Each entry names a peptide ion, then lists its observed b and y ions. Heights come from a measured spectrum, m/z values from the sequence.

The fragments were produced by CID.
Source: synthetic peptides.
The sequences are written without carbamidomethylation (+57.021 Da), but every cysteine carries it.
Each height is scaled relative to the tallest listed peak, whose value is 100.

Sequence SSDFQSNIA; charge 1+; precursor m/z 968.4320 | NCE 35
532.273 (2) [y5]; 565.225 (4) [b5]; 652.257 (2) [b6]; 679.341 (2) [y6]; 766.300 (7) [b7];
879.384 (100) [b8]; 881.400 (1) [y8]

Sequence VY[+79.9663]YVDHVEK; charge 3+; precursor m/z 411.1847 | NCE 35
147.113 (10) [y1]; 256.645 (22) [y4++]; 276.155 (7) [y2]; 314.158 (3) [y5++]; 343.105 (33) [b2];
363.693 (7) [y6++]; 375.224 (26) [y3]; 429.165 (25) [b6++]; 445.224 (43) [y7++]; 478.699 (13) [b7++];
506.169 (8) [b3]; 512.283 (7) [y4]; 543.221 (21) [b8++]; 566.739 (100) [y8++]; 605.237 (6) [b4];
627.310 (13) [y5]; 720.264 (11) [b5]; 726.378 (4) [y6]; 857.323 (5) [b6]; 956.391 (2) [b7]

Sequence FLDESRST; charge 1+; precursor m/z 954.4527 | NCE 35
363.199 (2) [y3]; 376.187 (4) [b3]; 450.231 (50) [y4]; 505.229 (4) [b4]; 579.273 (100) [y5];
592.261 (3) [b5]; 694.300 (12) [y6]; 748.362 (44) [b6]; 807.384 (18) [y7]; 835.394 (21) [b7]

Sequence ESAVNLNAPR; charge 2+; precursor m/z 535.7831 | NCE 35
175.119 (3) [y1]; 217.082 (2) [b2]; 272.172 (62) [y2]; 285.672 (1) [y5++]; 288.119 (7) [b3];
342.693 (6) [y6++]; 343.209 (47) [y3]; 387.187 (10) [b4]; 392.227 (6) [y7++]; 427.746 (7) [y8++];
457.252 (61) [y4]; 471.262 (1) [y9++]; 501.230 (4) [b5]; 570.336 (43) [y5]; 614.314 (6) [b6];
684.379 (100) [y6]; 728.357 (5) [b7]; 783.447 (17) [y7]; 799.394 (10) [b8]; 854.484 (10) [y8]

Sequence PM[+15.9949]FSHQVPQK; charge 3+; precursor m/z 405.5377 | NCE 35
147.113 (7) [y1]; 245.095 (10) [b2]; 275.171 (1) [y2]; 300.179 (6) [y5++]; 308.631 (23) [b5++];
368.709 (7) [y6++]; 372.224 (42) [y3]; 372.660 (100) [b6++]; 392.164 (1) [b3]; 412.225 (1) [y7++];
422.195 (20) [b7++]; 471.293 (35) [y4]; 479.196 (8) [b4]; 485.759 (28) [y8++]; 534.750 (21) [b9++];
559.277 (25) [y9++]; 599.351 (21) [y5]; 616.255 (20) [b5]; 744.313 (3) [b6]; 843.382 (15) [b7]

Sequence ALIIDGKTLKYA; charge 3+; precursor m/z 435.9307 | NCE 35
185.128 (13) [b2]; 253.118 (1) [y2]; 298.213 (2) [b3]; 356.224 (1) [b7++]; 390.734 (10) [y7++];
448.248 (2) [y8++]; 504.790 (17) [y9++]; 526.324 (2) [b5]; 561.332 (100) [y10++]; 608.869 (1) [b11++];
617.874 (2) [y11++]

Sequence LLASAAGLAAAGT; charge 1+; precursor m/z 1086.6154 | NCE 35
527.319 (1) [b6]; 560.304 (4) [y7]; 584.340 (4) [b7]; 631.341 (3) [y8]; 697.424 (14) [b8];
768.461 (27) [b9]; 789.410 (2) [y10]; 839.499 (58) [b10]; 860.447 (4) [y11]; 910.536 (100) [b11];
967.557 (66) [b12]; 973.531 (1) [y12]